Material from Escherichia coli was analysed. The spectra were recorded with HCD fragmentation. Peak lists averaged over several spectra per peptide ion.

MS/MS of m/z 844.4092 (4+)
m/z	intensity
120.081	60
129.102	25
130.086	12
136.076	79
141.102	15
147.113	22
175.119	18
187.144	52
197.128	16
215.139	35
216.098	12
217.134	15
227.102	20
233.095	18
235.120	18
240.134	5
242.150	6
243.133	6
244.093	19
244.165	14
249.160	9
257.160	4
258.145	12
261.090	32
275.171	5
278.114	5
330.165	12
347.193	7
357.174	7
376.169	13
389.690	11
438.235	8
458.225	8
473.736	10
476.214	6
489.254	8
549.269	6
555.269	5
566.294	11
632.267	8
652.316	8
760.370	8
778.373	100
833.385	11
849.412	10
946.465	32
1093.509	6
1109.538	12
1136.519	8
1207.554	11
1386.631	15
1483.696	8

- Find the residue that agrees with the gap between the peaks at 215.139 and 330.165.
  The gap equals 115.026 and corresponds to aspartate (D), which has a residue mass of 115.027.

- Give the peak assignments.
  {"immonium F": 120.081, "y1-H2O": 129.102, "y1-NH3": 130.086, "immonium Y": 136.076, "y1": 147.113, "a2": 187.144, "b2-H2O": 197.128, "b2": 215.139, "int. DQ-CO": 216.098, "int. PH": 235.120, "int. DQ": 244.093, "y2-H2O": 257.160, "y2-NH3": 258.145, "y2": 275.171, "int. YN": 278.114, "b3": 330.165, "int. LDQ": 357.174, "int. PFM": 376.169, "y6^2": 389.690, "y3": 438.235, "b4": 458.225, "y8^2": 473.736, "int. PFML": 489.254, "y4-NH3": 549.269, "int. FMLY": 555.269, "y4": 566.294, "int. PDQYQ": 632.267, "int. PFMLY": 652.316, "y6-H2O": 760.370, "y6": 778.373, "b7": 833.385, "y7": 849.412, "b8": 946.465, "b9": 1109.538, "y12": 1386.631}

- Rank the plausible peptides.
  TLDQPFMLYLAYNAPHLPNDNPAPDQYQK
Posterior probability: 0.99